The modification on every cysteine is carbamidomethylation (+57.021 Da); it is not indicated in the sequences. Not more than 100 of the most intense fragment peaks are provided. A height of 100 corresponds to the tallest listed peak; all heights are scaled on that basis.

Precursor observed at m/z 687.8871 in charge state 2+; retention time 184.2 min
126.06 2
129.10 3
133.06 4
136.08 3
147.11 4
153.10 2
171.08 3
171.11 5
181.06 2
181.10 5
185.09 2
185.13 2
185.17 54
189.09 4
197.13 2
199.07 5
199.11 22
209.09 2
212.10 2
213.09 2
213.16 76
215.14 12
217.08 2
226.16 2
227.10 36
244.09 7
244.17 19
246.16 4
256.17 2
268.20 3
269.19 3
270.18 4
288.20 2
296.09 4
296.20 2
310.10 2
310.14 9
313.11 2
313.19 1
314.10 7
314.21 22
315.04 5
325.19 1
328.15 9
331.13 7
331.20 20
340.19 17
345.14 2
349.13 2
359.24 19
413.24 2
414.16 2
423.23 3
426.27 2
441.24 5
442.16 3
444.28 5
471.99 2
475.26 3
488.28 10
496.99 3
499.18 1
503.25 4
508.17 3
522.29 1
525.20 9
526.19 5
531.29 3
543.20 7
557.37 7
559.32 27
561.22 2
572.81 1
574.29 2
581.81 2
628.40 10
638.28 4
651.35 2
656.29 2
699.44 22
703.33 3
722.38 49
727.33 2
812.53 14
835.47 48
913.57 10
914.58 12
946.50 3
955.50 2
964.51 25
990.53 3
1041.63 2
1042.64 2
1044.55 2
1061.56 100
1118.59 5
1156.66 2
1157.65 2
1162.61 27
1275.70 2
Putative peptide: VLTPELYAELRA - very strong, 99%
Modifications: none | Chemical formula: C63H103N15O19 | Mass error: +3.0 ppm | Bond coverage: 10 of 11 | Observed mass: 1373.760 Da | Order not fixed by the main ion series: R11-A12
Peaks accounted for: 246.16 (y2+) | 359.24 (y3+) | 488.28 (y4+) | 559.32 (y5+) | 722.38 (y6+) | 835.47 (y7+) | 964.51 (y8+) | 1061.56 (y9+) | 531.29 (y9++) | 1162.61 (y10+) | 581.81 (y10++) | 1275.70 (y11+) | 213.16 (b2+) | 314.21 (b3+) | 946.50 (y8-H2O+) | 572.81 (y10-H2O++) | 296.20 (b3-H2O+) | 522.29 (b5-H2O+) | 185.17 (a2+) | 171.11 (TP-CO internal) | 181.10 (TP-H2O internal) | 197.13 (LT-H2O internal) | 199.11 (TP internal) | 209.09 (PE-H2O internal) | 215.14 (LT internal) | 227.10 (PE internal) | 310.14 (TPE-H2O internal) | 328.15 (TPE internal) | 340.19 (PEL internal) | 441.24 (LTPE internal) | 503.25 (PELY internal) | 574.29 (PELYA internal) | 703.33 (PELYAE internal) | 136.08 (immonium Y)
Probable co-eluting peptide: ESDQTLAALLSPK [z=2] - 147.11 (y1+) | 217.08 (b2+) | 244.17 (y2+) | 331.20 (y3+) | 444.28 (y4+) | 557.37 (y5+) | 561.22 (b5+) | 628.40 (y6+) | 699.44 (y7+) | 812.53 (y8+) | 913.57 (y9+) | 1041.63 (y10+) | 1156.66 (y11+)

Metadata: The sample was obtained from Homo sapiens. Sample conditions: strain: HEK293T; material: cells; method: Q Exactive, data-dependent MS/MS. Ion dissociation was performed by HCD.